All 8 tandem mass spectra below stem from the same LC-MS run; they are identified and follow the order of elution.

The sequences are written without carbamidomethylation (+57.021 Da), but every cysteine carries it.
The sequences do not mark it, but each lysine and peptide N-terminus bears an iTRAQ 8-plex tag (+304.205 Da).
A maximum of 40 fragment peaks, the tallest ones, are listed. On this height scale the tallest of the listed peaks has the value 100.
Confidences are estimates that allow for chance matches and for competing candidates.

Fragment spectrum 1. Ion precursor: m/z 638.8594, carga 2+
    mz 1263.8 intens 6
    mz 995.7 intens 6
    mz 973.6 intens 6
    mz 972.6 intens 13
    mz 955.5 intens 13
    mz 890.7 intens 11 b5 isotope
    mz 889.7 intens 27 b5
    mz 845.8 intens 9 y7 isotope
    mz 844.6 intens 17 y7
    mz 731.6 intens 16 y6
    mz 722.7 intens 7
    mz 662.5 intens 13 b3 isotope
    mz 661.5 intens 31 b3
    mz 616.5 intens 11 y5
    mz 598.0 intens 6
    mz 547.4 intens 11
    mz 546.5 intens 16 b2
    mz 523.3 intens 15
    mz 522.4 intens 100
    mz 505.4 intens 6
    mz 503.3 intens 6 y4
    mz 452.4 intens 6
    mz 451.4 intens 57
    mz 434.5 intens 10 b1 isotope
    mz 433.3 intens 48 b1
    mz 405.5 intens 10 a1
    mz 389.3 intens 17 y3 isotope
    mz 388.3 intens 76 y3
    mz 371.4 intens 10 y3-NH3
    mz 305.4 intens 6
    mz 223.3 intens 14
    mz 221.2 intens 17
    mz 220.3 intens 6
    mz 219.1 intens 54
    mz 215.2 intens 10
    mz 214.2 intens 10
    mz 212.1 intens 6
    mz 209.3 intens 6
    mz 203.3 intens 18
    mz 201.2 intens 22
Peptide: QIDLDVNR
How sure: 99%
Close rivals: none
Protein: USP6 N-terminal-like protein (Usp6nl, A0A8I6AXD4)

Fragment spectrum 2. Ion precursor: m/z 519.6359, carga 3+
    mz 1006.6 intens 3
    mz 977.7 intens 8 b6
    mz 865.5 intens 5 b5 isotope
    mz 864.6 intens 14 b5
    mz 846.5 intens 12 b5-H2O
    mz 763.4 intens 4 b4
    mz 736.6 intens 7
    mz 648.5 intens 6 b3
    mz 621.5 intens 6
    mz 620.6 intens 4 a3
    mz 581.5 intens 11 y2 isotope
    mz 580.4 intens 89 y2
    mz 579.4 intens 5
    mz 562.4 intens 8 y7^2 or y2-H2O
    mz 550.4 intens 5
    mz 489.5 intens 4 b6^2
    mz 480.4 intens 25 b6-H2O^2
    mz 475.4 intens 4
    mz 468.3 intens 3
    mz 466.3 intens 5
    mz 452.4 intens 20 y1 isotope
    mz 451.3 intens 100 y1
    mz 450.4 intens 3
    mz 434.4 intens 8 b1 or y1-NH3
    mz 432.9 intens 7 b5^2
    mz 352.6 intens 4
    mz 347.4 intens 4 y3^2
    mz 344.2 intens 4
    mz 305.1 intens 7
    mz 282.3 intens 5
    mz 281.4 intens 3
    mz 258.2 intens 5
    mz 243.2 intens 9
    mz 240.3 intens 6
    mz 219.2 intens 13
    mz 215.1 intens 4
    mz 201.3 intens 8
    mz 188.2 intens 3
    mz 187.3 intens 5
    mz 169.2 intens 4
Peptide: ETLDTLEK
How sure: 99%
Close rivals: none
Protein: Nardilysin (Nrdc, P47245)

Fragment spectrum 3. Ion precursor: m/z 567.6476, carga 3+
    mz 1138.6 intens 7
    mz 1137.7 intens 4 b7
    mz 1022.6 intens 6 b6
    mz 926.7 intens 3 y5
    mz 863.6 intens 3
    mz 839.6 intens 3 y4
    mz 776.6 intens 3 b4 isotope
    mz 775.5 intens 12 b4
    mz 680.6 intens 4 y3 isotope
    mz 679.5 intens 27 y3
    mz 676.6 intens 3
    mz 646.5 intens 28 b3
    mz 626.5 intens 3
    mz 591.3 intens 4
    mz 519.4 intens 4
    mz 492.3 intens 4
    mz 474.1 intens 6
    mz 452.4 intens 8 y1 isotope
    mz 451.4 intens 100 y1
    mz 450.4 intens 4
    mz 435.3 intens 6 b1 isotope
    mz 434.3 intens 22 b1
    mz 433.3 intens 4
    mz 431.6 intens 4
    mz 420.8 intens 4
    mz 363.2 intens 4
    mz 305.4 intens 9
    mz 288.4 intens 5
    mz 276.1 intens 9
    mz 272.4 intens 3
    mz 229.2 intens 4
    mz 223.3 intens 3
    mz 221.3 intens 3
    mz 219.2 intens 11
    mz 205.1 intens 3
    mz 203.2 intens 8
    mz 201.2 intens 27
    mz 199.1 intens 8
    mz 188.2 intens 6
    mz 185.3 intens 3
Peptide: EIVESCDLK
How sure: 99%
Close rivals: none
Protein: Protein transport protein Sec31A (Sec31a, Q9Z2Q1)

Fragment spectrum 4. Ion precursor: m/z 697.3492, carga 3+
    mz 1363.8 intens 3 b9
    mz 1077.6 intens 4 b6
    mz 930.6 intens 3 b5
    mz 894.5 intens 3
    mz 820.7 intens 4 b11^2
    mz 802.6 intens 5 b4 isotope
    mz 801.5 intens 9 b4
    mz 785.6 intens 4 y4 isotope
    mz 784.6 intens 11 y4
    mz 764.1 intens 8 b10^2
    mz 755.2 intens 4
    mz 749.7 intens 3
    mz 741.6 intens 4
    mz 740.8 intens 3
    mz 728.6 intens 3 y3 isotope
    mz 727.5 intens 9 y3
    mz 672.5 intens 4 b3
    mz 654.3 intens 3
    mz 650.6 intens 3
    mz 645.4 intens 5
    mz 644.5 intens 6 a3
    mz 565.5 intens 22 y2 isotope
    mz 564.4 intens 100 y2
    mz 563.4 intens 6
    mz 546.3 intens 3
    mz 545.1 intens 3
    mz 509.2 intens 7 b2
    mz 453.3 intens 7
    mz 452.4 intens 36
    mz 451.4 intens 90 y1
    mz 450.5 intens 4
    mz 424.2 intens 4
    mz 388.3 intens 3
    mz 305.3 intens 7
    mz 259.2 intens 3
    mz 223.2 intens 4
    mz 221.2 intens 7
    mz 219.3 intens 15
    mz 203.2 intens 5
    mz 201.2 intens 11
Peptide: FGYEEM(ox)DNGYLK
How sure: 99%
Close rivals: none
Protein: Peroxisomal acyl-coenzyme A oxidase 1 (Acox1, P07872)

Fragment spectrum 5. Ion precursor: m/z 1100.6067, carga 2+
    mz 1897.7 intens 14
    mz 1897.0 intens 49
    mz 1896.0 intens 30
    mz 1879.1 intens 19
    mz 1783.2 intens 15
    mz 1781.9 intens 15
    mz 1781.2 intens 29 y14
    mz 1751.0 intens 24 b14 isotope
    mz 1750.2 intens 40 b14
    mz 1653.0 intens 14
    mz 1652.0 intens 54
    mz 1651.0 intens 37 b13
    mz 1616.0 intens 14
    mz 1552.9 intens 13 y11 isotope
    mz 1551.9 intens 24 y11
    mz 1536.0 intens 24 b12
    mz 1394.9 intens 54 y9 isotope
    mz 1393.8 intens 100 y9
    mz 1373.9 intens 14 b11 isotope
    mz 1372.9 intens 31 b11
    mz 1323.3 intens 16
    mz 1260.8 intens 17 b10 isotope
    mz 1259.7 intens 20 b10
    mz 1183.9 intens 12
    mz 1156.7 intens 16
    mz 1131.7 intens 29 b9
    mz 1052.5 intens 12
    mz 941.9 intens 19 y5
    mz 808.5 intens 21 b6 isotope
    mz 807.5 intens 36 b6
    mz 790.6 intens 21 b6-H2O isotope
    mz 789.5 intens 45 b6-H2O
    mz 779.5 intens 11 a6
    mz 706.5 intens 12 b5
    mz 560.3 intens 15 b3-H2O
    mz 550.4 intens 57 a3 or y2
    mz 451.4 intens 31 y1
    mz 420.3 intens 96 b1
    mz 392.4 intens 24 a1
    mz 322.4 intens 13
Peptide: DGTAGTPNLQLYDVK
How sure: 99%
Close rivals: none
Protein: Eukaryotic translation initiation factor 2A (Eif2a, A0A8I6GH40)

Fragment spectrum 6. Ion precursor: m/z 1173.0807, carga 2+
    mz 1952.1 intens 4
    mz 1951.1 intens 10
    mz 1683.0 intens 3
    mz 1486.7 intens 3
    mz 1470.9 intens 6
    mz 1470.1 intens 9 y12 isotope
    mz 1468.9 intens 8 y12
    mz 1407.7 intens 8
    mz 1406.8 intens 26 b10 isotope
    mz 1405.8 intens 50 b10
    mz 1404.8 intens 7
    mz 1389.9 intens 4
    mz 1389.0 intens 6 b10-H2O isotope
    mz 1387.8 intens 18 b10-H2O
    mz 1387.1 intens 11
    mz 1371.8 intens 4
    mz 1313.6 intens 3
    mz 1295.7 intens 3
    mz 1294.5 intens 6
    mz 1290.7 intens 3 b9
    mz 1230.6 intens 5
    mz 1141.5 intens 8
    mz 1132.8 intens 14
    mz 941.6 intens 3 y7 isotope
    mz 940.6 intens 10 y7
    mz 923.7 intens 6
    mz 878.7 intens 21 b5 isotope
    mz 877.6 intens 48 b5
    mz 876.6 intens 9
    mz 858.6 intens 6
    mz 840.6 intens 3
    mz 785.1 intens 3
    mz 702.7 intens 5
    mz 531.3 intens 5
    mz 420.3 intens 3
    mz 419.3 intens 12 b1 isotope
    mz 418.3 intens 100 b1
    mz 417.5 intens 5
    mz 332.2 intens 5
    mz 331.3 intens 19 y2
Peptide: LLACDGNEIDTM(ox)FVDRR
How sure: 90%
Close rivals: none

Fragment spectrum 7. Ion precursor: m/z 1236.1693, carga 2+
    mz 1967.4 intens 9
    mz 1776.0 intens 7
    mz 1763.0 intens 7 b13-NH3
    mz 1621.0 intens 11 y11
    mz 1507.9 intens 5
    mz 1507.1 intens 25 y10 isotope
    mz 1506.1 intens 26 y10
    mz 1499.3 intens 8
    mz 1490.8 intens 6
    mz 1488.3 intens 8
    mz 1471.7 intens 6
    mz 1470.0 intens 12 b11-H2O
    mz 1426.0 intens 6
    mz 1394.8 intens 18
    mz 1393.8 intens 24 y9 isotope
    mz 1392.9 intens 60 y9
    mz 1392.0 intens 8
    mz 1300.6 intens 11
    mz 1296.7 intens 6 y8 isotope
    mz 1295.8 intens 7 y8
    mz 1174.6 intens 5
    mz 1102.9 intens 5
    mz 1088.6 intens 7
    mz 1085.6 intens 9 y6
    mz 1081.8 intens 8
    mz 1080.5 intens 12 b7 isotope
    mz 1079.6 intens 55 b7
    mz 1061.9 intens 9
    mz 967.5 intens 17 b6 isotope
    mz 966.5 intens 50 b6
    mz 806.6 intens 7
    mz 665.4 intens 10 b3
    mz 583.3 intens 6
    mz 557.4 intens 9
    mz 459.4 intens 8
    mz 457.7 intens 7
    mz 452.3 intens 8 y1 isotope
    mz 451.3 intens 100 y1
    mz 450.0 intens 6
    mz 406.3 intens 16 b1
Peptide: TVCGEDLPPLTYEQLK
How sure: 99%
Close rivals: none
Protein: Lanosterol 14-alpha demethylase (Cyp51a1, Q64654)

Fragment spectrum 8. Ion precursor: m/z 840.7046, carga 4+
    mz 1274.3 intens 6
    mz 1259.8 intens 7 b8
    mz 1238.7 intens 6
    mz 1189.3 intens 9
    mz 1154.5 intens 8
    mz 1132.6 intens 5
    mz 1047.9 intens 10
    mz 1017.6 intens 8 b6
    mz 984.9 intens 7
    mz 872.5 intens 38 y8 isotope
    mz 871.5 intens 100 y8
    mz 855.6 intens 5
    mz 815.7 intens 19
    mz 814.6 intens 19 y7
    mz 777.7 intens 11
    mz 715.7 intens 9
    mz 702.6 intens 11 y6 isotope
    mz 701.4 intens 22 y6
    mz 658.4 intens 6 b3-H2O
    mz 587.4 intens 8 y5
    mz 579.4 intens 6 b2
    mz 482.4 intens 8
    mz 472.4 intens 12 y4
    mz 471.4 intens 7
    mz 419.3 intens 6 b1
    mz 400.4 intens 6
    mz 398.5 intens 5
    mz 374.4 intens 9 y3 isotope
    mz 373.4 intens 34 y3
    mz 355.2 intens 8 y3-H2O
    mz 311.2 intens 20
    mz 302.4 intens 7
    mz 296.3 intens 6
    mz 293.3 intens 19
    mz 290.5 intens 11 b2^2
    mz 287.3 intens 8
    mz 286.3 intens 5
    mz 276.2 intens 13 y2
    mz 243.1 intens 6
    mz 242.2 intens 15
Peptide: NCPLIDLEAPSLLHQDLAALGINDVPTR
How sure: 90%
Close rivals: none

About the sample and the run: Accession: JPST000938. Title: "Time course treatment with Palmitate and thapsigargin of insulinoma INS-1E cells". Sample: Rattus rattus. Sample details: material: INS-1E insulinoma cells; strain: INS-1E. Protease for the digest: trypsin. Setup: LTQ Orbitrap Velos, CID. The fragment scans are low resolution (about ±0.5 m/z).